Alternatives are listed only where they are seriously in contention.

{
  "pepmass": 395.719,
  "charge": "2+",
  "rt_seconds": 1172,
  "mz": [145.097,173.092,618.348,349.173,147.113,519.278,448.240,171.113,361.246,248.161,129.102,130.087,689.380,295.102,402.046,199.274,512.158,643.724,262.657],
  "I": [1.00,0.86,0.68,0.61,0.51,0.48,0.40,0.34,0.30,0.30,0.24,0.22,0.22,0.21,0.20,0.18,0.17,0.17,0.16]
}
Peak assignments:
* 129.102 = y1-H2O
* 130.087 = y1-NH3
* 145.097 = a2
* 147.113 = y1
* 171.113 = internal AV
* 173.092 = b2
* 349.173 = y3
* 448.240 = y4
* 519.278 = y5
* 618.348 = y6
* 689.380 = y7
Peptide matches:
1) TAVAVSDK: almost certain
Mods: none
Molecular formula: C33H59N9O13
Share of listed intensity explained: 77%
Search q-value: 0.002
Protein: Histone-lysine N-methyltransferase ash1 (LOC113503482, A0A7E5WKR1)
Position in protein: 3152-3159
Precursor neutral mass: 789.423 Da
Residues the ladder does not order: S6-D7

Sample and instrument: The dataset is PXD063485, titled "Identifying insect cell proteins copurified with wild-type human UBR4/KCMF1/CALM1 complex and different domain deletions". The origin of the sample is Trichoplusia ni. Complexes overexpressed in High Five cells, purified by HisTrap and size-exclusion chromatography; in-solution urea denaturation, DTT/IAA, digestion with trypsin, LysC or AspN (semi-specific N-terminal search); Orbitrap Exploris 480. Sample conditions: strain: High Five cells; material: purified recombinant human UBR4/KCMF1/CALM1 complex with copurified insect proteins; extract: HisTrap affinity and size-exclusion purification. The digestion used trypsin. MS instrument: Orbitrap Exploris 480 | fragmentation: HCD.